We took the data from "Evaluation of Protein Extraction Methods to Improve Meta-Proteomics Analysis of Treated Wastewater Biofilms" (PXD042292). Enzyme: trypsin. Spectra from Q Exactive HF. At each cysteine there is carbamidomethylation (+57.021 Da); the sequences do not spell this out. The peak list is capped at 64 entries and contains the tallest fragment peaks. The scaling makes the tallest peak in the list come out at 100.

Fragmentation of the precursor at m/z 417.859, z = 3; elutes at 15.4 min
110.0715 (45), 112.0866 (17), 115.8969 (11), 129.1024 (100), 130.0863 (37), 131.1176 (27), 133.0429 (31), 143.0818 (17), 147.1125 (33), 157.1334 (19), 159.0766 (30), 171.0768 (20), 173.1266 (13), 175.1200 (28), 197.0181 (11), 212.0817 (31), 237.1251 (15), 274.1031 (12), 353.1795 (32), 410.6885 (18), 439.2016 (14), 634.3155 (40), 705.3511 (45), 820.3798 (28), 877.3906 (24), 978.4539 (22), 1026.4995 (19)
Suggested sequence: LCTGDASDREK (prob. 0.99)
Mods: only the fixed ones | Chemical formula: C48H82N16O21S | Explained intensity: 61% | Organism: Escherichia coli | Measured neutral mass: 1250.555 Da | Stretches of unproven order: L1-C2, S7-E10
Assignments: 112.09 -> imm. R-NH3; 129.10 -> y1-H2O; 130.09 -> y1-NH3; 133.04 -> imm. C(cam); 147.11 -> y1; 274.10 -> int. TGD; 353.18 -> y6++; 410.69 -> y7++; 439.20 -> y8++; 634.32 -> y5; 705.35 -> y6; 820.38 -> y7; 877.39 -> y8; 978.45 -> y9